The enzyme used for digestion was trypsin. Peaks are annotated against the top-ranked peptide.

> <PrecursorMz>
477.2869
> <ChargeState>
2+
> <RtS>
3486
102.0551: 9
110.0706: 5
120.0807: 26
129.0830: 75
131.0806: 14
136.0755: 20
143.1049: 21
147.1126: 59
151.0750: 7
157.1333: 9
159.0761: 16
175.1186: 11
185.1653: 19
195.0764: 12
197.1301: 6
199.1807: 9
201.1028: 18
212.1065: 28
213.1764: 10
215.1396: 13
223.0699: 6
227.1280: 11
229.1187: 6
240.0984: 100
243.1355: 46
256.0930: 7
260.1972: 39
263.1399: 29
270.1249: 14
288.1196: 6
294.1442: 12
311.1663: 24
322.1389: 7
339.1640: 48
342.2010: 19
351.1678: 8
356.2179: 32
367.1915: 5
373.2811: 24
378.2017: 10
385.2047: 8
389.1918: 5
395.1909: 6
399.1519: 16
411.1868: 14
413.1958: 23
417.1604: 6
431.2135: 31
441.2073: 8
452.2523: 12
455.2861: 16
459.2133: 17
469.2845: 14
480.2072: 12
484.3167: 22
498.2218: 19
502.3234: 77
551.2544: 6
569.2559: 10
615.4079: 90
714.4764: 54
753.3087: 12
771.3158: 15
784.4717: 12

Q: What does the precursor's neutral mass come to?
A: 952.559 Da, found by subtracting 1.00728 from the m/z and multiplying the difference by 2.

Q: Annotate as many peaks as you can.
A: 147.1126 (y1 +K), 260.1972 (y2 +L), 373.2811 (y3 +L), 502.3234 (y4 +E), 615.4079 (y5 +I), 714.4764 (y6 +V), 240.0984 (b2 +[-17.0265]-QQ), 339.1640 (b3 +V), 452.2523 (b4 +I), 484.3167 (y4-18), 223.0699 (b2-17), 322.1389 (b3-17), 215.1396 (IE-28 internal), 243.1355 (IE internal), 342.2010 (VIE internal), 356.2179 (IEL internal), 455.2861 (VIEL internal), 102.0551 (immonium E)

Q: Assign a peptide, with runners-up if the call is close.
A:
1. [-17.0265]-QQVIELLK [very strong]

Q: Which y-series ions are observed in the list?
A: y1, y2, y3, y4, y5 and y6.

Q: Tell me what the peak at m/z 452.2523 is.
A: Ion: b4. m/z: 452.2523. Corresponds to the first 4 residues (QQVI), charge 1+.

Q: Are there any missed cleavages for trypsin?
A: Count: 0.